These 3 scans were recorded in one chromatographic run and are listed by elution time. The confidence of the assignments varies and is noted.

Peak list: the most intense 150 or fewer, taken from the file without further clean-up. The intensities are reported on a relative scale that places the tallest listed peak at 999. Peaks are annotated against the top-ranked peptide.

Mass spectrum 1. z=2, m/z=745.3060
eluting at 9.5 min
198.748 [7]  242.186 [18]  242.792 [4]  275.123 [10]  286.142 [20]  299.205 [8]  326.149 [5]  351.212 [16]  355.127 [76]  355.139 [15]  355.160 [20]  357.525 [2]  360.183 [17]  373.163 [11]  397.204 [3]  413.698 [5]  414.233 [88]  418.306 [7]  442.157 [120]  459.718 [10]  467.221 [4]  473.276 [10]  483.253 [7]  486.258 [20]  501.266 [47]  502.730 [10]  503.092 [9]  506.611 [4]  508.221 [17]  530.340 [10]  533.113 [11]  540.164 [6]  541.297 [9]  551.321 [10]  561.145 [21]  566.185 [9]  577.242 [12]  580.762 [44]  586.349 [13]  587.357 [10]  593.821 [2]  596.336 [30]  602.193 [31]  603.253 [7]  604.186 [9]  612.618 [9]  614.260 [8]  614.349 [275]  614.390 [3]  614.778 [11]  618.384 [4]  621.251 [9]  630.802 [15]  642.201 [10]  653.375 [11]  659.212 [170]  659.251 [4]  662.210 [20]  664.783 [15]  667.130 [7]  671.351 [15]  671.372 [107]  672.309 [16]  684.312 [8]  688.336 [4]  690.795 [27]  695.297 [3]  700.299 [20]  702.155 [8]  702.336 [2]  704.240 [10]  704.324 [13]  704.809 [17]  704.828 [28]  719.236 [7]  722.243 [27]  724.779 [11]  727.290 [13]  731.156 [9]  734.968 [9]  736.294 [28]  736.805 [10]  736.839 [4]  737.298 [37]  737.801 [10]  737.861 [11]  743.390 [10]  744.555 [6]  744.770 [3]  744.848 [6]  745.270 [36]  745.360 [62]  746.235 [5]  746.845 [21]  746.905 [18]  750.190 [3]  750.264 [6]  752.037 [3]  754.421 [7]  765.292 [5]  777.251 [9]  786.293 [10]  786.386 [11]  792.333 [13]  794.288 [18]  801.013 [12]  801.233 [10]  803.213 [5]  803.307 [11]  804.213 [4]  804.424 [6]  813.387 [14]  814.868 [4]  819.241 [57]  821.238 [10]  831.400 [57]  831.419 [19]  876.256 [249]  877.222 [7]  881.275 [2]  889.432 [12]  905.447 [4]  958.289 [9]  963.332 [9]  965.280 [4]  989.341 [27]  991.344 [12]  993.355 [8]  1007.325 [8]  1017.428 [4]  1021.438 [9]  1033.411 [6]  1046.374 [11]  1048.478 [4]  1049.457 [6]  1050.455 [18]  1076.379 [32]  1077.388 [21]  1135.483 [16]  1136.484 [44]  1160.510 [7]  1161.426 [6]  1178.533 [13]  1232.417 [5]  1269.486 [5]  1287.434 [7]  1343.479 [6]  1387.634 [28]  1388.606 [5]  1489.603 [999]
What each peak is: 355.127: y3 +C(+47.98)GK | 442.157: y4 +S | 602.193: y5 +C(+57.02) | 659.212: y6 +G | 819.241: y7 +C(+57.02) | 876.256: y8 +G | 989.341: y9 +L | 1076.379: y10 +S | 242.186: b2 +KL | 299.205: b3 +G | 414.233: b4 +D | 501.266: b5 +S | 614.349: b6 +L | 671.372: b7 +G | 831.400: b8 +C(+57.02) | 1135.483: b11 +GC(+57.02)S | 801.233: y7-H2O | 397.204: b4-NH3 | 483.253: b5-H2O | 596.336: b6-H2O | 813.387: b8-H2O | 736.294: p-H2O++ | 1489.603: p | 1077.388: y10 iso1
Sequence: KLGDSLGC(+57.02)GC(+57.02)SC(+47.98)GK, probability 90%

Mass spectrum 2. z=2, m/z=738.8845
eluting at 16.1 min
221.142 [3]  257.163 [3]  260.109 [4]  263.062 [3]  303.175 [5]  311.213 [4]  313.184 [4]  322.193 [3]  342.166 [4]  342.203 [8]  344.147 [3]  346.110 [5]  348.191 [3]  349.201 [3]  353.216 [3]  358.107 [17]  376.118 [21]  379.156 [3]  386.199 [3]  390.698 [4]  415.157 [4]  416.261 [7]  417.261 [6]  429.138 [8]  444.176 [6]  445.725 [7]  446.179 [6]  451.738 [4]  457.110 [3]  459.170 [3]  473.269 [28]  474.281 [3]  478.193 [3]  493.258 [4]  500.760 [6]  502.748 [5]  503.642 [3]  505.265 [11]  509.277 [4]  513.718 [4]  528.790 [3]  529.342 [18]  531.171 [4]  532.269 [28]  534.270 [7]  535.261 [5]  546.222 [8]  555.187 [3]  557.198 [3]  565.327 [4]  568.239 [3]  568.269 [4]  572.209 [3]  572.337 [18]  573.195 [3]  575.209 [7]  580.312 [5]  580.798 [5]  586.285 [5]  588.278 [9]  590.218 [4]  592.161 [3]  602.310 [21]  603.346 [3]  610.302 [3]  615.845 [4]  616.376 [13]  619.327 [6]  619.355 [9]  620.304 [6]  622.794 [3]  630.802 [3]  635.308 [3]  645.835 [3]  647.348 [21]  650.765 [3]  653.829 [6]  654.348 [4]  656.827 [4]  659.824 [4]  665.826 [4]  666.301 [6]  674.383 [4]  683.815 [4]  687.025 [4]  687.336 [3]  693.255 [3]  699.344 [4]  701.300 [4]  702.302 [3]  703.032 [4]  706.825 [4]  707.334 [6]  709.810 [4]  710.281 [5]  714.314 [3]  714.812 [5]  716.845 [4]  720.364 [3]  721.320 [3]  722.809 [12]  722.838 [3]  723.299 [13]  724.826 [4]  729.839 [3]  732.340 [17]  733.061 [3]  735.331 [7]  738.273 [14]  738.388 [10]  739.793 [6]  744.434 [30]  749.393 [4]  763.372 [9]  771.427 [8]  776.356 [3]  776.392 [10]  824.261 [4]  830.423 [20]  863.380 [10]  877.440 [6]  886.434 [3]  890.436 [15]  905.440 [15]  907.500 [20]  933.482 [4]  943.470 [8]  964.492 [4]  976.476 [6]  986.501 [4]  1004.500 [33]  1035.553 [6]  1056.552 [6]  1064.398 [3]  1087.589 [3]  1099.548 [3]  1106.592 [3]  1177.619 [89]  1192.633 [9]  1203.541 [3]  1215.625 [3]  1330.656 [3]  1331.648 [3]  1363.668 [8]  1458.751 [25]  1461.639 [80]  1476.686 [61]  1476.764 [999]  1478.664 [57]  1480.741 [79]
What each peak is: 473.269: y4 | 572.337: y5 +V | 830.423: y7 +EE | 1177.619: y10 +PHI | 653.829: y11++ +E | 1363.668: y12 +G | 534.270: b5 | 647.348: b6 +I | 776.392: b7 +E | 905.440: b8 +E | 1004.500: b9 +V | 1330.656: b12 +PTQ | 665.826: b12++ | 532.269: y9-NH3++ | 580.312: y10-H2O++ | 580.798: y10-NH3++ | 656.827: b12-H2O++ | 619.355: a6 | 877.440: a8 | 1476.764: p | 1331.648: b12 iso1
Sequence: LGEPHIEEVPTQK, probability 90%

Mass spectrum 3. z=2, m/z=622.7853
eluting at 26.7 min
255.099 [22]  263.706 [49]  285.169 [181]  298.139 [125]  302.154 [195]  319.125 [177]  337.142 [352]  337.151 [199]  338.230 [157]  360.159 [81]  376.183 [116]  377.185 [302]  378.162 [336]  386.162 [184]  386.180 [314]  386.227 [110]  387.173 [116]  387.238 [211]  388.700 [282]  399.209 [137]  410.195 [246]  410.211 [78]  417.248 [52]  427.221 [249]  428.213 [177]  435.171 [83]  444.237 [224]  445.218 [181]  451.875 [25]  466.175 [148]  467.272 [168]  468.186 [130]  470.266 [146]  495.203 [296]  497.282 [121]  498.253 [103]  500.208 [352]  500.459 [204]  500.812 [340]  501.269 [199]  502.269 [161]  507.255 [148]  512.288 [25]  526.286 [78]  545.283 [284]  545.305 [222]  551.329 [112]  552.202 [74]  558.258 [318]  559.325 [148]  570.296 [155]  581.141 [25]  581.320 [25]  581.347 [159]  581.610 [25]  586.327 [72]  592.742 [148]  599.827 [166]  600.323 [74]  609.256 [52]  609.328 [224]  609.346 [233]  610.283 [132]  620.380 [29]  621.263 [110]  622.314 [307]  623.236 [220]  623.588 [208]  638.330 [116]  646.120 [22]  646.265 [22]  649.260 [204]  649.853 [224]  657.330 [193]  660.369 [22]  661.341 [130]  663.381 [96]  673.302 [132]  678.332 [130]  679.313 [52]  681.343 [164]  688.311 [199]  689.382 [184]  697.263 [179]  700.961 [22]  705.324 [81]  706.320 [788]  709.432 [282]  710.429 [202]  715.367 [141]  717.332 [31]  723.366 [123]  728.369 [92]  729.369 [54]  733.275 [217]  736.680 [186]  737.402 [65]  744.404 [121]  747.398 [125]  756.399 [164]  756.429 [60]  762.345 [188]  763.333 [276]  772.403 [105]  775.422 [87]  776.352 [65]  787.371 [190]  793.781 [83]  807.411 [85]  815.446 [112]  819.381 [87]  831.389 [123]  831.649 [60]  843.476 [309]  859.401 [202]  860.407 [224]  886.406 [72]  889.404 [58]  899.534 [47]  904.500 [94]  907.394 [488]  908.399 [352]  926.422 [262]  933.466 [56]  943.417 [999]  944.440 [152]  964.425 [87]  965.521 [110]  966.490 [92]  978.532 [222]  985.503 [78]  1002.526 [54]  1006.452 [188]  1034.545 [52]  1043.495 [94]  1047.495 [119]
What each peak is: 646.265: y5 | 733.275: y6 +S | 943.417: y8 +PL | 302.154: b3 +AMV | 399.209: b4 +P | 512.288: b5 +L | 728.369: b7 +SE | 859.401: b8 +M | 581.320: b6-H2O | 729.369: b7 iso1
Sequence: AMVPLSEMFGY, probability 55%

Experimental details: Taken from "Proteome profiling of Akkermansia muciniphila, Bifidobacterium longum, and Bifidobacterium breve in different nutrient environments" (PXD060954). The sample was taken from Akkermansia muciniphila ATCC BAA-835. Conditions of this sample: strain: ATCC BAA-835; treatment: monoculture; medium: BHI base medium; material: cell pellet; time: 24 h. Digestion of the proteins employed trypsin. MS used: timsTOF Pro.